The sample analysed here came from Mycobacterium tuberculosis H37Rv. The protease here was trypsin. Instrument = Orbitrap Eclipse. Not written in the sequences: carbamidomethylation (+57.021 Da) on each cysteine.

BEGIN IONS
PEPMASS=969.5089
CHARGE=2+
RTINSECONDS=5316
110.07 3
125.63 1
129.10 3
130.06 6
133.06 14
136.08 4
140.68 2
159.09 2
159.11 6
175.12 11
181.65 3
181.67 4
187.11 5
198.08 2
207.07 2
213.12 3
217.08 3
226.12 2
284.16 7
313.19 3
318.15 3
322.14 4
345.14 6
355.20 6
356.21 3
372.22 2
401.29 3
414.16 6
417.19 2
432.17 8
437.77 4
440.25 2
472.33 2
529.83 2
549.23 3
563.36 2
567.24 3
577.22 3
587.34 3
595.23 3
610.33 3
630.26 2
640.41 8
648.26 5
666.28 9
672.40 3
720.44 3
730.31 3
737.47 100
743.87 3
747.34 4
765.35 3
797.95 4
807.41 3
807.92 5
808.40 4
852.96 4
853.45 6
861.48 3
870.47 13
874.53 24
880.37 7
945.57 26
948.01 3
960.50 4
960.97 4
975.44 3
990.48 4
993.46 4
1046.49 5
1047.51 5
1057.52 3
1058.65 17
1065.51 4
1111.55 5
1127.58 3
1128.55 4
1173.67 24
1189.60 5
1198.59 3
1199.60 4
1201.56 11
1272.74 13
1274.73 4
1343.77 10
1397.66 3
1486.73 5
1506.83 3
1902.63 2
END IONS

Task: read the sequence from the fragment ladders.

Taking the precursor at m/z 969.5089 with its charge of 2+, we get a neutral mass of 1937.003 Da.

The y series goes from the C-terminus, and its starting value is water plus a proton (19.018):
y1 175.12: +156.10 = R
y3 401.29: +226.17 = possibly L/I + L/I
y4 472.33: +71.04 = A
y6 640.41: +168.08 = a gap that may be A + P (this step gives no order)
y7 737.47: +97.06 = P
y8 874.53: +137.06 = H
y9 945.57: +71.04 = A
y10 1058.65: +113.08 = L/I
y11 1173.67: +115.02 = D
y12 1272.74: +99.07 = V
y13 1343.77: +71.03 = A
y14 1506.83: +163.06 = Y
Taking the last y ion from MH+ leaves 431.18 = an open gap

b series, read from the N-terminus, beginning at a proton (1.007):
b2 217.08: +216.07 = a gap that may be D + T, or E + S (this step gives no order)
b3 345.14: +128.06 = Q
b4 432.17: +87.03 = S
b5 595.23: +163.06 = Y
b6 666.28: +71.05 = A
b7 765.35: +99.07 = V
b8 880.37: +115.02 = D
b9 993.46: +113.09 = L/I
b11 1201.56: +208.10 = a gap that may be A + H (this step gives no order)

Partial sequence: {216.07}QSYAVDLAHP{168.08}A{226.17}R. Read L as L or I.

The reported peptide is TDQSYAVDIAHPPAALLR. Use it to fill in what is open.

216.07 Da is TD, whose residues add up to 216.075.
168.08 Da is PA, whose residues add up to 168.090.
226.17 Da is LL, whose residues add up to 226.168.
The whole peptide comes to 1937.001 Da, against 1937.003 measured.

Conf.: confident, 99%
Peak identities: 175.12 y1, 401.29 y3, 472.33 y4, 640.41 y6, 737.47 y7, 874.53 y8, 945.57 y9, 1058.65 y10, 529.83 y10^2, 1173.67 y11, 587.34 y11^2, 1272.74 y12, 1343.77 y13, 672.40 y13^2, 1506.83 y14, 861.48 y16^2, 217.08 b2, 345.14 b3, 432.17 b4, 595.23 b5, 666.28 b6, 765.35 b7, 880.37 b8, 993.46 b9, 1201.56 b11, 720.44 y7-NH3, 852.96 y16-NH3^2, 414.16 b4-H2O, 577.22 b5-H2O, 648.26 b6-H2O, 747.34 b7-H2O, 975.44 b9-H2O, 1046.49 b10-H2O, 960.50 parent-H2O^2, 563.36 internal PPAALL, 110.07 Imm-H, 136.08 Imm-Y